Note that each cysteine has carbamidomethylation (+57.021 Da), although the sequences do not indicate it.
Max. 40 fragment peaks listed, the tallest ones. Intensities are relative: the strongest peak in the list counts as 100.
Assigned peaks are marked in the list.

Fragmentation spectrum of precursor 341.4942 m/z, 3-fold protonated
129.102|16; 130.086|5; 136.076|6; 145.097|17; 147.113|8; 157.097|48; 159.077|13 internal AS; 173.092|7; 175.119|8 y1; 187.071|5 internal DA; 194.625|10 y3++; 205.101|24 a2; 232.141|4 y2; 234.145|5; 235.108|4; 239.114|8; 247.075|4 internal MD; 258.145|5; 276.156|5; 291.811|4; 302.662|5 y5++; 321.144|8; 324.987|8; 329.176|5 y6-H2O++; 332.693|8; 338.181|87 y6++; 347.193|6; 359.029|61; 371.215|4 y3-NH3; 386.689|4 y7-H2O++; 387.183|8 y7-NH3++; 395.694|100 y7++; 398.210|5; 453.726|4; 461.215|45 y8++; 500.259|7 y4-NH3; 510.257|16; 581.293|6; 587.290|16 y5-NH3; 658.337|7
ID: TMDASERGR, probability 99%
PTMs: none
Theoretical neutral mass: 1021.4611 Da
Matched intensity: 57%
Backbone bonds with an ion: 7 of 8
Observed mass: 1021.461 Da
Residues the ladder does not order: S5-E6

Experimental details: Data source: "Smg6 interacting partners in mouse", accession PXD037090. This sample is of Mus musculus origin. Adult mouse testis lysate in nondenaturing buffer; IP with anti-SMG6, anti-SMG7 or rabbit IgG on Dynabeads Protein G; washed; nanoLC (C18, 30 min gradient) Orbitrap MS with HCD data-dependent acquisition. Recorded for this sample: material: chromatoid body from testis; genotype: Smg6 germ-cell conditional knockout (Ngn3-Cre); extract: DDX4 immunoprecipitation (chromatoid body isolation). Enzymatic digestion was performed using trypsin. Instrument: LTQ Orbitrap Elite; fragmentation: HCD.